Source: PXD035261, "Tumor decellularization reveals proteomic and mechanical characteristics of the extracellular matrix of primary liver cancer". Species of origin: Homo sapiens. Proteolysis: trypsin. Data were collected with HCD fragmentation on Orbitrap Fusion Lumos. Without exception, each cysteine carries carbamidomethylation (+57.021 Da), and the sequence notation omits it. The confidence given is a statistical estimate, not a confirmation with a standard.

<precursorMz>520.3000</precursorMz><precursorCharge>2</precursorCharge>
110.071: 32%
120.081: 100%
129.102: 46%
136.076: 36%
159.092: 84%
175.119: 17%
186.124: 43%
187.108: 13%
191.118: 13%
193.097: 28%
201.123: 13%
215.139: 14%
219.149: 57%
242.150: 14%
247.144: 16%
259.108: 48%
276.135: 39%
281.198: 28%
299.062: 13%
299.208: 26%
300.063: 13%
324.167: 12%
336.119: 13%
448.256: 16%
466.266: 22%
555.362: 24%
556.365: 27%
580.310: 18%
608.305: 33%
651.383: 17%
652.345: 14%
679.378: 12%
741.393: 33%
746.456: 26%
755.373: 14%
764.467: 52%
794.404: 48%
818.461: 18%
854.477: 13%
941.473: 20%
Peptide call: GKLPGPTLWA [80%]
Assigned peaks:
110.071: 32% <?>
120.081: 100% <?>
129.102: 46% <?>
136.076: 36% <?>
159.092: 84% <immonium W>
175.119: 17% <?>
186.124: 43% <b2>
187.108: 13% <?>
191.118: 13% <?>
193.097: 28% <?>
201.123: 13% <?>
215.139: 14% <?>
219.149: 57% <?>
242.150: 14% <?>
247.144: 16% <?>
259.108: 48% <?>
276.135: 39% <y2>
281.198: 28% <b3-18>
299.062: 13% <?>
299.208: 26% <b3>
300.063: 13% <?>
324.167: 12% <?>
336.119: 13% <?>
448.256: 16% <?>
466.266: 22% <int. PGPTL>
555.362: 24% <?>
556.365: 27% <?>
580.310: 18% <?>
608.305: 33% <?>
651.383: 17% <b7>
652.345: 14% <int. PGPTLW>
679.378: 12% <?>
741.393: 33% <y7>
746.456: 26% <b8-18>
755.373: 14% <?>
764.467: 52% <b8>
794.404: 48% <?>
818.461: 18% <?>
854.477: 13% <y8>
941.473: 20% <?>